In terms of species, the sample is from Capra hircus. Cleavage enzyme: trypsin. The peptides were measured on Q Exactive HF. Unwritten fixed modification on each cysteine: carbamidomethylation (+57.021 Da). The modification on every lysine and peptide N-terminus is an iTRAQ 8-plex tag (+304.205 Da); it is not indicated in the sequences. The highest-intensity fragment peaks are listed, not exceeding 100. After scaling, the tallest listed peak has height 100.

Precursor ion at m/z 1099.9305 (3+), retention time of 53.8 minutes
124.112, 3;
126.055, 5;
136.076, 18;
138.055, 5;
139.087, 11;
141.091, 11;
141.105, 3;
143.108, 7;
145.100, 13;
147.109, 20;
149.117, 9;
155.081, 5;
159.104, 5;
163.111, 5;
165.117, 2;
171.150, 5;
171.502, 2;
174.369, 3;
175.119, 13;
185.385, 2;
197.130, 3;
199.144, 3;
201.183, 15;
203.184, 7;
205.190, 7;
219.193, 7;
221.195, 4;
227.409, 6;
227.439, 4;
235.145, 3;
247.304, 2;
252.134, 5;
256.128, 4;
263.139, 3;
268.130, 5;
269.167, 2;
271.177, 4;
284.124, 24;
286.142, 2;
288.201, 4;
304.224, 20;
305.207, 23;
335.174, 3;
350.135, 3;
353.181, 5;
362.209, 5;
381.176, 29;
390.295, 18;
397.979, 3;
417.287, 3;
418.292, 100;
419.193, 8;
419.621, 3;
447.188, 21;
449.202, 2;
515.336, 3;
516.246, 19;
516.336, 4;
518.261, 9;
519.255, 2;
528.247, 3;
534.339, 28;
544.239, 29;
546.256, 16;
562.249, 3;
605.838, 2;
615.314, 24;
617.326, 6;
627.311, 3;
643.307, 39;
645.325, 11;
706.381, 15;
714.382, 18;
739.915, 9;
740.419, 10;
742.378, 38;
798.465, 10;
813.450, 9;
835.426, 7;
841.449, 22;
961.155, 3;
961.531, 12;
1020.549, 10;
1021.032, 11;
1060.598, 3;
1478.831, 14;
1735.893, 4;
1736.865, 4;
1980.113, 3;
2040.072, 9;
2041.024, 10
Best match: LPPGEYVVVPSTFEPNKEGDFVLR, fairly high
PTMs: only the fixed ones
Molecular formula: C139[13C]14H237N35[15N]2O43
Precursor error: -6.4 ppm
Bonds covered: 11 of 23
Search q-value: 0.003
What each peak is: 418.29 b1, 643.31 int PPGEYV, 544.24 int PPGEY, 381.18 int PPGE, 534.34 y4, 284.12 int PGE, 447.19 int PGEY, 390.30 a1, 136.08 immonium Y, 546.26 int PGEYV, 706.38 y6, 1478.83 y10, 175.12 y1, 961.53 b6, 645.33 int PGEYVV, 740.42 y10^2 M+1, 1020.55 y15^2, 798.47 b5, 739.92 y10^2, 2040.07 y15, 419.19 int GDFV, 835.43 y7, 268.13 int PST-H2O, 362.21 int YVV, 252.13 int PPG, 288.20 y2, 271.18 y2-NH3, 350.14 int GEY, 562.25 int PSTFE, 1060.60 b7, 449.20 int GEYV, 286.14 int PST